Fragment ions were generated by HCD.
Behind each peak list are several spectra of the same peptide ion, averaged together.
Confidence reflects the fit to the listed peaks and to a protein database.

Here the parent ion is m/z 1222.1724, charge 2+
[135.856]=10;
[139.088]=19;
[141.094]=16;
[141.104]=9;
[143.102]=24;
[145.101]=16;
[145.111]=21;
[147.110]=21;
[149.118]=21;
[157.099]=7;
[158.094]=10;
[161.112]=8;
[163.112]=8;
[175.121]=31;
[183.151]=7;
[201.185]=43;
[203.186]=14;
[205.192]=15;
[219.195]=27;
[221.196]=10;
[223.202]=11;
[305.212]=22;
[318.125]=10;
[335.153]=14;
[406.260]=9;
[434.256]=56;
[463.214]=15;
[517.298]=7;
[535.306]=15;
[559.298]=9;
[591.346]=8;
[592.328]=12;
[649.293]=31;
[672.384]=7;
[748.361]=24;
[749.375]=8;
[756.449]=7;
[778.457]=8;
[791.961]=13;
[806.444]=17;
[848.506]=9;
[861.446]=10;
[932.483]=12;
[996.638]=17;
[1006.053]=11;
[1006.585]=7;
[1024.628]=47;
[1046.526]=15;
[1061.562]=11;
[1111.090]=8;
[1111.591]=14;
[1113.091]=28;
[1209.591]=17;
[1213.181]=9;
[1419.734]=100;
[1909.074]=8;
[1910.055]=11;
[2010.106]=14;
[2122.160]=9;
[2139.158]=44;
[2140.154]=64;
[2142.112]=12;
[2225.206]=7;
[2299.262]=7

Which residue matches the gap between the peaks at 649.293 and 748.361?
The difference is 99.068, which corresponds to valine (V), residue mass 99.068.

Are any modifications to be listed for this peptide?
Yes. To be listed: an iTRAQ 8-plex tag on the N-terminus, an iTRAQ 8-plex tag on K4 and carbamidomethylation on C14.

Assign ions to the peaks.
y1 (175.121) | y2 (335.153) | y3 (463.214) | y4 (649.293) | y5 (748.361) | y6 (861.446) | y7 (932.483) | y8 (1046.526) | y9 (1209.591) | y11 (1419.734) | y14 (2010.106) | b1 (434.256) | b2 (535.306) | b3 (592.328) | b4 (1024.628) | b8²⁺ (756.449) | b9²⁺ (791.961) | b10²⁺ (848.506) | y1-NH3 (158.094) | y2-NH3 (318.125) | b2-H2O (517.298) | a1 (406.260) | a4 (996.638) | precursor-H2O²⁺ (1213.181) | int. PIYNA (559.298) | int. PIYNAI (672.384) | tag ion (305.212) | y5 13C (749.375)

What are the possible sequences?
(itraq8)-ETGK(itraq8)PIYNAIVWQC(cam)R
Estimated confidence: 0.99
Alternatives: nothing close